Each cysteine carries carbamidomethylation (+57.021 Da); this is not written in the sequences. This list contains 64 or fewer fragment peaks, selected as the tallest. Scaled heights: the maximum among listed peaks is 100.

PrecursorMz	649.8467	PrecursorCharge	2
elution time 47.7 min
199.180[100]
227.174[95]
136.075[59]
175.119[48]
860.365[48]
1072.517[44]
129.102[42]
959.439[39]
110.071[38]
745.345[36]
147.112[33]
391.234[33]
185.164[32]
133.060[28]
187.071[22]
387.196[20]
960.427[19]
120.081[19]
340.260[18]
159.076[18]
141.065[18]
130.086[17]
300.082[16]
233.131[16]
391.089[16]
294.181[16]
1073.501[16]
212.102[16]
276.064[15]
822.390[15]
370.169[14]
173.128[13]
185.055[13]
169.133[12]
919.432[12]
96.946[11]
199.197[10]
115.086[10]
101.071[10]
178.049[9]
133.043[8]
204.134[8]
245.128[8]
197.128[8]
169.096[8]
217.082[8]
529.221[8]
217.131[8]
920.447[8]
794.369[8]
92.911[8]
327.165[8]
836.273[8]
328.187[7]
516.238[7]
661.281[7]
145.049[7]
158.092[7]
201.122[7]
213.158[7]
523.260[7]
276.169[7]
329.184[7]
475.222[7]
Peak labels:
199.180	a2
227.174	b2
175.119	y1
860.365	y7
1072.517	y9
959.439	y8
745.345	y6
387.196	y3
340.260	b3
370.169	y3-NH3
101.071	immonium Q
328.187	internal LVD
516.238	y4
158.092	y1-NH3
Candidates, best first:
- LILVDTQEPDR (very strong, 99%)
Mods: none
Formula: C56H95N15O20
Share of listed intensity explained: 40%
Bonds covered: 7 of 10
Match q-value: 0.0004
Protein's organism: Nitrospira moscoviensis
Order not shown by the fragments: T6-Q7, P9-D10

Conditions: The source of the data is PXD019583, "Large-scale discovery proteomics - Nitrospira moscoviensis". The material is from Nitrospira moscoviensis. Sample details: run type: fraction series; strain: M-1; genome: NZ_CP011801.1; material: cells; medium: NOB mineral salts medium with nitrite; setting: membrane bioreactor, steady state; extract: soluble protein fraction, high pH reversed-phase fractionated; fraction: high pH fraction 3. The protein sample was treated with trypsin for digestion. Tandem mass spectra were obtained on Q Exactive.